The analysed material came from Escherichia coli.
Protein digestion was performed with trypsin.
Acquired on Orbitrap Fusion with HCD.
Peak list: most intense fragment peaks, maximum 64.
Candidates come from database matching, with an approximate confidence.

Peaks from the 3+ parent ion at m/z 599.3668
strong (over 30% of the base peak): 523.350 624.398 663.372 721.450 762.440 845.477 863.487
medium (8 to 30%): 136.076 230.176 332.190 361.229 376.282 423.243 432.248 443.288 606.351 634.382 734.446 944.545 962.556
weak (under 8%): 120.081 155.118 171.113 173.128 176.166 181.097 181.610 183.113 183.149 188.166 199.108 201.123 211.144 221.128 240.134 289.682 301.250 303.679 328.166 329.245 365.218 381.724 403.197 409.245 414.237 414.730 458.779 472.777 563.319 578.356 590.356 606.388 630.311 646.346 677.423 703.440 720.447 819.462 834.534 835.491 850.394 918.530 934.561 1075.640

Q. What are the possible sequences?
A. (tmt)-VNYGVTVLPTFK(tmt)
Certainty: 0.99

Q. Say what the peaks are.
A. 721.450: y4, 663.372: b4, 863.487: b6, 845.477: b6-H2O, 523.350: y2, 624.398: y3, 762.440: b5, 376.282: y1, 443.288: b2, 962.556: b7, 361.229: y4^2, 606.351: b3, 944.545: b7-H2O, 734.446: a5, 136.076: Imm-Y, 834.534: y5, 329.245: b1, 171.113: int(PT-CO), 199.108: int(PT), 703.440: y4-H2O, 183.113: int(VT-H2O), 1075.640: b8, 578.356: a3, 934.561: a7, 201.123: int(VT), 173.128: int(VT-CO), 606.388: y3-H2O, 301.250: a1, 181.097: int(PT-H2O), 835.491: a6, 120.081: Imm-F, 646.346: b4-NH3, 183.149: int(LP-CO), 211.144: int(LP)

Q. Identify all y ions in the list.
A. y1, y2, y3, y4 and y5.

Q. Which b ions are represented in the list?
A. b1, b2, b3, b4, b5, b6, b7 and b8.

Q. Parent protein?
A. Maltose/maltodextrin-binding periplasmic protein (malE, P0AEY0), residues 266 to 277.

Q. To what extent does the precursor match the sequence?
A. Calculated m/z 599.3623 implies an error of +7.6 ppm.